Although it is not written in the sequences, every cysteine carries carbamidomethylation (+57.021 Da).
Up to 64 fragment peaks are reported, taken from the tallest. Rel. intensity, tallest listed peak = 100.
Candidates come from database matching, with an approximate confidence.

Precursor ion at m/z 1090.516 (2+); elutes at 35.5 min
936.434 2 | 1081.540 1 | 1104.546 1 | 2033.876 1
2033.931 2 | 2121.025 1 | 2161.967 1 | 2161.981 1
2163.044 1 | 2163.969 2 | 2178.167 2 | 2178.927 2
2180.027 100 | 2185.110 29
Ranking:
1. VQLQSPQDHAHDFGFYYK (prob. 0.60)
Precursor neutral mass: 2179.017 Da
Assignments: [(1104.546, "b(10)"), (2033.931, "b(17)"), (2180.027, "parent")]

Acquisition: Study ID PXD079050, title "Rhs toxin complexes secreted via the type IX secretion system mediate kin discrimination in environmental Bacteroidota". This sample is of Chryseobacterium nematophagum origin. Sample details: material: culture supernatant (secreted proteins); time: overnight culture; extract: TCA precipitation. The peptides result from digestion with trypsin. Measurements were performed with timsTOF HT as the instrument.